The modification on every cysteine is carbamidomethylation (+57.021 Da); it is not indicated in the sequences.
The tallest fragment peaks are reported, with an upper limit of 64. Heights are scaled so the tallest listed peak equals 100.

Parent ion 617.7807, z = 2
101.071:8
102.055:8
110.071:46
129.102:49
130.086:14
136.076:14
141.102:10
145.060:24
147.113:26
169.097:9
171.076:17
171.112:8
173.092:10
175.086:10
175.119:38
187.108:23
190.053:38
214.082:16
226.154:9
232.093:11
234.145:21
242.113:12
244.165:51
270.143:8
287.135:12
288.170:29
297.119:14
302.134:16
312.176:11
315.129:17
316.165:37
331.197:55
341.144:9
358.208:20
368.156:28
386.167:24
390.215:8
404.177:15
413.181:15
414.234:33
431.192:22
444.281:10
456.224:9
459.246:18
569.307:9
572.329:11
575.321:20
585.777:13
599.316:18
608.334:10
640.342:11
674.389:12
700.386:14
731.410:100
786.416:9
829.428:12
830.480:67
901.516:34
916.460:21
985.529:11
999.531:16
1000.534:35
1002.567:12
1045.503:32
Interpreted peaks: y1 +R = 175.12, y2 +H = 312.18, y3 +F = 459.25, y4 +L = 572.33, y5 +Q = 700.39, y6 +E = 829.43, y7 +S = 916.46, y8 +E = 1045.50, b1 +(+42.01)-M(+15.99) = 190.05, p-CH4SO^2 = 585.78, Q immonium = 101.07, E immonium = 102.06, H immonium = 110.07
Best match: (+42.01)-M(+15.99)ESEQLFHR [0.99]
Mods: acetylation on the N-terminus and oxidation on M1
Formula: C52H79N15O18S
Calculated monoisotopic mass: 1233.5448 Da
Precursor error: +1.6 ppm
Source protein: H(+)/Cl(-) exchange transporter 3 (CLCN3, P51790)
Taxon: Homo sapiens
Stretches of unproven order: none

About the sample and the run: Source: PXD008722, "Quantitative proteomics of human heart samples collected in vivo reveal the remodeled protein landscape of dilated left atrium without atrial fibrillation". Sample organism: Homo sapiens. Sample conditions: material: right atrium biopsy; clinical group: mitral valve regurgitation; fraction: 4. Proteolytic enzyme: trypsin. Run on Q Exactive, fragmented with HCD.